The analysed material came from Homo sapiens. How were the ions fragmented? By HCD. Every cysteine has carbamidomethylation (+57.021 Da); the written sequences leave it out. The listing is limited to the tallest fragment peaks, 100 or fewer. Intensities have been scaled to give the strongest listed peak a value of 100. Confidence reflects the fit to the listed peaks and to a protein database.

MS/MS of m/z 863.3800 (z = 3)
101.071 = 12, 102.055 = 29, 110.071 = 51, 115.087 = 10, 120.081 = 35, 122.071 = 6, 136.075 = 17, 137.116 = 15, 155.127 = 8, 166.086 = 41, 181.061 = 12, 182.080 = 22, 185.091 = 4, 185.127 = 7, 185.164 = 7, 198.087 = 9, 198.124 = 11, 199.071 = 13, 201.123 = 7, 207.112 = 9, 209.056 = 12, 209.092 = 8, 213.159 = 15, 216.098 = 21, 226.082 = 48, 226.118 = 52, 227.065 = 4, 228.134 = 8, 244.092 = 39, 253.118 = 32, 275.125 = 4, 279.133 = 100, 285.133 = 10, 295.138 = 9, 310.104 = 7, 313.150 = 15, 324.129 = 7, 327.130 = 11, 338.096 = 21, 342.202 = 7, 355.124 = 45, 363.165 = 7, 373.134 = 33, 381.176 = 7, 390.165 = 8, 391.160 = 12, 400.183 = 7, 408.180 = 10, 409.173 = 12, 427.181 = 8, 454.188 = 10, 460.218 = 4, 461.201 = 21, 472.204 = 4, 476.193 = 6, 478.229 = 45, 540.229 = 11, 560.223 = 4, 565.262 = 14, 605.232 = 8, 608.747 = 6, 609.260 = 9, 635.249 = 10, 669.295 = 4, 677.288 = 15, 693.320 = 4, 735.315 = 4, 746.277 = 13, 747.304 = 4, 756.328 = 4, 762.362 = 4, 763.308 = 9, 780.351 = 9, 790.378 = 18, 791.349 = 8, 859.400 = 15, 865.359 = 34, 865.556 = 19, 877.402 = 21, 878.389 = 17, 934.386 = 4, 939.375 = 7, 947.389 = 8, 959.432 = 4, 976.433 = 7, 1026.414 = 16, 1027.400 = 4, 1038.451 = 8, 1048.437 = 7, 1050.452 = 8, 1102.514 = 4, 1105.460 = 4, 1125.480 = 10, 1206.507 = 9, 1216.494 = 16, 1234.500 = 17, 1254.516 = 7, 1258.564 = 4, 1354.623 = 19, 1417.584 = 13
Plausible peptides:
#1 ENEVQSSHHGEPPSEEHLSPQSF | 0.99
Molecular formula: C109H158N32O42
Mass error: -1.1 ppm
Cleavages seen: 11 of 22
From protein: 5'-3' exoribonuclease 1 (XRN1, Q8IZH2)
Residues: 1330-1352
Organism: Homo sapiens
Order not shown by the fragments: E1-N2, Q5-H9, P12-L18
Explained peaks:
226.118,PQ internal
110.071,imm. H
226.082,b2-H2O
478.229,y4
355.124,b3-H2O
166.086,y1
244.092,b2
120.081,imm. F
373.134,b3
253.118,y2
102.055,a1
216.098,a2
461.201,y4-NH3
1354.623,y12
1234.500,b11
1216.494,b11-H2O
677.288,PPSEEH internal
313.150,SPQ internal
565.262,y5
101.071,imm. Q
198.124,PQ-CO internal
540.229,PPSEE internal
454.188,b4-H2O
295.138,SPQ-H2O internal
1206.507,a11
228.134,VQ internal
947.389,b17-NH3²⁺
1050.452,y19-NH3²⁺
363.165,y3-H2O
324.129,HGE internal
1048.437,b9
400.183,SPQS internal
201.123,LS internal
381.176,y3
608.747,b11-H2O²⁺
227.065,b2-NH3
185.091,PS internal
1105.460,b10
460.218,y4-H2O
275.125,HH internal
693.320,PSEEHL internal
472.204,b4